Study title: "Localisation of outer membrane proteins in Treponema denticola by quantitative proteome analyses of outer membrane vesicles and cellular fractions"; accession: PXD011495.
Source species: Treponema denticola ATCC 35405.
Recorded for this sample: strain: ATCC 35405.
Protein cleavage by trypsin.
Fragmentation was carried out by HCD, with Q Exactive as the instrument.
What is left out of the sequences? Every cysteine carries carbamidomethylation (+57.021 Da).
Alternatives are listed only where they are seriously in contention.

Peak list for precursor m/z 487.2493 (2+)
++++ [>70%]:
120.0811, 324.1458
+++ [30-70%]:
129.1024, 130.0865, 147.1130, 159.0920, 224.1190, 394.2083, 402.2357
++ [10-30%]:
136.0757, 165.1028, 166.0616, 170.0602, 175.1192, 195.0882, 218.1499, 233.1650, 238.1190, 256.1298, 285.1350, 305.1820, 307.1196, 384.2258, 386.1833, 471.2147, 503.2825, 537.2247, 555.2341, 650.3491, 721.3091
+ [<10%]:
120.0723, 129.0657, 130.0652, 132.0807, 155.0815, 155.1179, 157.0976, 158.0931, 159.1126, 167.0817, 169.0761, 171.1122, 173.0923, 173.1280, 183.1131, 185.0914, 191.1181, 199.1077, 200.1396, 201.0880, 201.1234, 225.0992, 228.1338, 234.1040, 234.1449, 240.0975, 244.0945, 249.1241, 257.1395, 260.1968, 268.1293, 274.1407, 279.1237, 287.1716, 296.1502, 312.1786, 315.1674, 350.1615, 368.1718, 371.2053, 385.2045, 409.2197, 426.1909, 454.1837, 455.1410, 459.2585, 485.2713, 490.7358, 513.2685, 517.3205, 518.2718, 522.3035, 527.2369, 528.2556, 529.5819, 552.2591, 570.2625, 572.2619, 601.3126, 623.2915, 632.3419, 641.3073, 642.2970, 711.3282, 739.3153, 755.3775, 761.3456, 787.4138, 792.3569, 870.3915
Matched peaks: y(1) (147.1130) | y(2) (218.1499) | y(3) (305.1820) | y(4) (402.2357) | y(5) (503.2825) | y(6) (650.3491) | y(7) (787.4138) | y(7)++ (394.2083) | b(2) (324.1458) | b(3) (471.2147) | b(4) (572.2619) | y(1)-H2O (129.1024) | y(1)-NH3 (130.0865) | y(2)-H2O (200.1396) | y(2)-NH3 (201.1234) | y(3)-H2O (287.1716) | y(4)-H2O (384.2258) | y(4)-NH3 (385.2045) | y(5)-H2O (485.2713) | y(6)-H2O (632.3419) | a(2) (296.1502) | internal-PS-CO (157.0976) | internal-PS-H2O (167.0817) | internal-TP-CO (171.1122) | internal-PS (185.0914) | internal-TP (199.1077) | internal-PSA-H2O (238.1190) | internal-FT (249.1241) | internal-PSA (256.1298) | internal-HF-CO (257.1395) | internal-HF (285.1350) | internal-HFT-H2O (368.1718) | internal-HFT (386.1833) | Imm-F (120.0811) | Imm-W (159.0920)
Best match: WHFTPSAK
Confidence: firm, 99%
Modifications: none; Chemical formula: C47H64N12O11; Calculated monoisotopic mass: 972.4818 Da; Precursor mass error: +2.4 ppm; Cleavages seen: 7 of 7; Protein match: V-type ATP synthase alpha chain (atpA, Q73M28); Species: Treponema denticola; Stretches of unproven order: none